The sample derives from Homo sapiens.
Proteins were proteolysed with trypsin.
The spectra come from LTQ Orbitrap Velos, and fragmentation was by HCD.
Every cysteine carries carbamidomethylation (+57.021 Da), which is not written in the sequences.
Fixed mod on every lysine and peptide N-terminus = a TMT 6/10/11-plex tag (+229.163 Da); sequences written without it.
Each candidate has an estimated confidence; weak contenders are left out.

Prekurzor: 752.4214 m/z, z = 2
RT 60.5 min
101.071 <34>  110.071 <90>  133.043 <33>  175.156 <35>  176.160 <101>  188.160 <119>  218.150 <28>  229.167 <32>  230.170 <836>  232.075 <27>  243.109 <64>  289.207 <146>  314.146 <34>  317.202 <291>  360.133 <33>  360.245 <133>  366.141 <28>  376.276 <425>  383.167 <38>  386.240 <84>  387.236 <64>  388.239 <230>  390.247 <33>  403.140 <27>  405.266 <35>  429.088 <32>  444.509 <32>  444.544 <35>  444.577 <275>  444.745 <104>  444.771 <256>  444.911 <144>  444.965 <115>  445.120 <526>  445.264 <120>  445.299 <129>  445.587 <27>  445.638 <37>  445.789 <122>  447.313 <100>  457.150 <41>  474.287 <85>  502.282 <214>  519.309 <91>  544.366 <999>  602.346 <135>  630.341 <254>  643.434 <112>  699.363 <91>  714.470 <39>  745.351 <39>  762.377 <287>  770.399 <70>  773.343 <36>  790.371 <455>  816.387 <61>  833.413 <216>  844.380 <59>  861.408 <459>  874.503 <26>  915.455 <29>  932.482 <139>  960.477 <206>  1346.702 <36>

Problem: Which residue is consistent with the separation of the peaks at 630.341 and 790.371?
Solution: Gap of 160.030 observed, consistent with residue mass 160.031 for cysteine (C) with carbamidomethylation.

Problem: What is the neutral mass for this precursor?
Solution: 1502.828 Da, where the mass equals 2 times (m/z − 1.00728).

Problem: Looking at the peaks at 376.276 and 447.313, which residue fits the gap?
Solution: The gap comes to 71.037. The residue that fits is alanine (A), residue mass 71.037.

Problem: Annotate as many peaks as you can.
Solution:
* 376.276 = y1
* 447.313 = y2
* 544.366 = y3
* 643.434 = y4
* 714.470 = y5
* 874.503 = y6
* 317.202 = b1
* 388.239 = b2
* 502.282 = b3
* 630.341 = b4
* 790.371 = b5
* 861.408 = b6
* 960.477 = b7
* 773.343 = b5-NH3
* 844.380 = b6-NH3
* 289.207 = a1
* 360.245 = a2
* 474.287 = a3
* 602.346 = a4
* 762.377 = a5
* 833.413 = a6
* 932.482 = a7
* 232.075 = internal CA
* 243.109 = internal NQ
* 314.146 = internal ANQ
* 360.133 = internal QCA
* 403.140 = internal NQC
* 101.071 = immonium Q
* 133.043 = immonium C(cam)
* 230.170 = tag ion

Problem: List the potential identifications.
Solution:
1) SANQCAVPAK, 99%